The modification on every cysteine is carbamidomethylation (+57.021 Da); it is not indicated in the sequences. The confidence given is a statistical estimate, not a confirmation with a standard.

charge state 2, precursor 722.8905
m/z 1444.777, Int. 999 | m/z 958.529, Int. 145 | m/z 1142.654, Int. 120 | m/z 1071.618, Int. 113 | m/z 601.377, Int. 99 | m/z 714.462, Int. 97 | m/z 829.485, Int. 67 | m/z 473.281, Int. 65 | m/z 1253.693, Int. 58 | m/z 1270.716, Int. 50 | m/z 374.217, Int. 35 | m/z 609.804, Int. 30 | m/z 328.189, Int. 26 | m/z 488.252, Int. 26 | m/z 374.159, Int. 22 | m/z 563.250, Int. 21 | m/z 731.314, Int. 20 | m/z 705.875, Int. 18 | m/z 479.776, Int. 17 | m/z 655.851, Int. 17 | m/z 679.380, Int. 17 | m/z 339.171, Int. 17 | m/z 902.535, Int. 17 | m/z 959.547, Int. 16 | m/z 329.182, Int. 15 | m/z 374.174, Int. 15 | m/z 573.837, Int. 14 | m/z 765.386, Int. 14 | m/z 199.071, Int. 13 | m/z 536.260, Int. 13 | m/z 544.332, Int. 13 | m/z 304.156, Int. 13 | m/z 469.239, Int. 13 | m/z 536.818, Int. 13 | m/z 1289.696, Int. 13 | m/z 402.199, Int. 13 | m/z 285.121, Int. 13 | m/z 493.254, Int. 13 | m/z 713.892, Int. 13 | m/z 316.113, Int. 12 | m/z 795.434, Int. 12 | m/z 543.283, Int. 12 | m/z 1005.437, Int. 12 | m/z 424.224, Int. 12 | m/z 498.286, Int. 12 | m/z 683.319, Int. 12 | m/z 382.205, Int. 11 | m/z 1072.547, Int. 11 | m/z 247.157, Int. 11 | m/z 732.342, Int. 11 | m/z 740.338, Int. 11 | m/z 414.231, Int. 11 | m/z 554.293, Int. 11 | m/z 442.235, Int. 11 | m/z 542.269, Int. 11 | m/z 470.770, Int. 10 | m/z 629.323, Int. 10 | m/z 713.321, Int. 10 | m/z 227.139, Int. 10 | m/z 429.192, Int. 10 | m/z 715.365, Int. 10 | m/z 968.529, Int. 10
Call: SSQALEDLKVQAR
Conf.: 99%
Alternatives: nothing close
Mods: none
Formula: C60H105N19O22
Calculated monoisotopic mass: 1443.7682 Da
Share of listed intensity explained: 77%
Bond coverage: 10 of 12
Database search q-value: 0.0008
Protein: Thrombospondin type 3 repeat-containing protein (SAMN05444388_109118, A0A1M5S404)
Location: 359-371
Annotated peaks: b3-H2O (285.121); b4 (374.174); y3 (374.217); b5-H2O (469.239); y8-H2O++ (470.770); y4 (473.281); y8++ (479.776); y5 (601.377); y12++ (679.380); b7-H2O (713.321); parent-H2O++ (713.892); y6 (714.462); b7 (731.314); y7 (829.485); y8 (958.529); y9 (1071.618); y10 (1142.654); y11-NH3 (1253.693); y11 (1270.716); parent (1444.777)

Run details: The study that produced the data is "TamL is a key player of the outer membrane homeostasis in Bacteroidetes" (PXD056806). organism=Flavobacterium johnsoniae. Sample conditions: medium: CYE medium. Proteins were cut into peptides with trypsin. Mass spectrometer used: timsTOF Pro.